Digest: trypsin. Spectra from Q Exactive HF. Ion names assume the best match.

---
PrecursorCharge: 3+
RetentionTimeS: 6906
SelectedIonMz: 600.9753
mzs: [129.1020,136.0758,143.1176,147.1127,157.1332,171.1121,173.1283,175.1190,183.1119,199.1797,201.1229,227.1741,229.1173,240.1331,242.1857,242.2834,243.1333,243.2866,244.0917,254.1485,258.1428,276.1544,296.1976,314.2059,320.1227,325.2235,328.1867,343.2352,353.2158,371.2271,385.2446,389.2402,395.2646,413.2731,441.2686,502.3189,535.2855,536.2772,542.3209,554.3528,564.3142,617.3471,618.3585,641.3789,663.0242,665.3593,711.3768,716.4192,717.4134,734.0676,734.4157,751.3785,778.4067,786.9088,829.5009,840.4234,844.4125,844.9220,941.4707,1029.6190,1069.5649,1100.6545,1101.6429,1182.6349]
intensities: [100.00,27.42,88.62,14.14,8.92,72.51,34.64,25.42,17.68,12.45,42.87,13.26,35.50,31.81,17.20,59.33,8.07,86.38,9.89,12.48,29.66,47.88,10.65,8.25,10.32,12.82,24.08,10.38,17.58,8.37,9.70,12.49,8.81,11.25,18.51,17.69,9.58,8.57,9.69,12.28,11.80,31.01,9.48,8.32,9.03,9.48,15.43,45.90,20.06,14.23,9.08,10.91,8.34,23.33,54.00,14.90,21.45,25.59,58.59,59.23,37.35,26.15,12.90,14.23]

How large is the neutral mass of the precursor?
1799.904 Da, calculated as (m/z − 1.00728) × 3.

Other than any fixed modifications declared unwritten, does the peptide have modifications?
Negative.

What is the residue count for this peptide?
A total of 15 residues.

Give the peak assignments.
- 175.1190: y1
- 201.1229: a2
- 229.1173: b2
- 244.0917: int DAG
- 320.1227: int GDF
- 325.2235: int LKT-H2O
- 343.2352: int LKT
- 535.2855: y8^2
- 564.3142: y4
- 665.3593: y10^2
- 711.3768: y5
- 751.3785: y12^2
- 778.4067: y13-NH3^2
- 786.9088: y13^2
- 840.4234: y6
- 844.4125: y14^2
- 941.4707: y7
- 1069.5649: y8
- 1182.6349: y9

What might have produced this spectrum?
LDAGDFLKTEFFLER (prob. 0.99)

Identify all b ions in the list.
b2.

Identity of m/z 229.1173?
That peak, m/z 229.1173, is b2: the first 2 residues (LD), charge 1+.

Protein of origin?
4-deoxy-L-threo-5-hexosulose-uronate ketol-isomerase (kduI, A0ABM5LXV4), residues 59 to 73.

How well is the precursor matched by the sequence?
The computed m/z is 600.9771; the error is therefore -3.0 ppm.